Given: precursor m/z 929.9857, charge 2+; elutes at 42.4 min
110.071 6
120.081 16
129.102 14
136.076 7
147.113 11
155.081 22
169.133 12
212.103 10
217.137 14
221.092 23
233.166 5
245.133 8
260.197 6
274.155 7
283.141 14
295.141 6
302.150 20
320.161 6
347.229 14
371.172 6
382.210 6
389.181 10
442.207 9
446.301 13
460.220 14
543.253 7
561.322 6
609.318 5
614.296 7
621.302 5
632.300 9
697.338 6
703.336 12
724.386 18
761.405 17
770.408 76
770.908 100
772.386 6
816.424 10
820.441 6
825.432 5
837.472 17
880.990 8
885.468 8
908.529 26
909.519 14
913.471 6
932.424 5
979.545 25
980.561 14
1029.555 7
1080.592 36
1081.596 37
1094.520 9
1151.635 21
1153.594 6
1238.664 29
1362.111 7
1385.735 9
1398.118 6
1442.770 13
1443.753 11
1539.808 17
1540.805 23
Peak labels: 147.113 (y1) | 260.197 (y2) | 347.229 (y3) | 446.301 (y4) | 561.322 (y5) | 724.386 (y6) | 837.472 (y7) | 979.545 (y9) | 1080.592 (y10) | 1151.635 (y11) | 1238.664 (y12) | 1385.735 (y13) | 1539.808 (y15) | 770.408 (y15++) | 221.092 (b2) | 320.161 (b3) | 621.302 (b6) | 129.102 (y1-H2O) | 820.441 (y7-NH3) | 761.405 (y15-H2O++) | 302.150 (b3-H2O) | 155.081 (int. PG) | 389.181 (int. PGFS) | 460.220 (int. PGFSA) | 120.081 (F immonium) | 136.076 (Y immonium) | 770.908 (y15++ iso1) | 1081.596 (y10 iso1) | 1540.805 (y15 iso1)
Leading candidate: YGVPGFSATAAIYDVSLK (confidence 0.99)
Modified residues: none
Elemental formula: C87H131N19O26
Calculated mass: 1857.9513 Da
Mass error: +3.0 ppm
Bonds covered: 14 of 17
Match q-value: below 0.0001
Protein: TonB-dependent receptor plug (Celly_0703, F0RBS1)
Organism: Cellulophaga lytica
Precursor neutral mass: 1857.957 Da

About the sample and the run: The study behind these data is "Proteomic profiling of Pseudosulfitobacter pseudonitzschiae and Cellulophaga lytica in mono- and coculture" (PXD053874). Organisms in this study: Cellulophaga lytica and Pseudosulfitobacter pseudonitzschiae. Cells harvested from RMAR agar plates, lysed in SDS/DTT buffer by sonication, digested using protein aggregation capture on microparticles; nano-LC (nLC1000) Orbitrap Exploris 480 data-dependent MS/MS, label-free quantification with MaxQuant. Sample details: material: cells from agar colonies; medium: RMAR agar (1.2% agar). Proteolysis: trypsin. Instrument used: Orbitrap Exploris 480. Fragmentation used: HCD.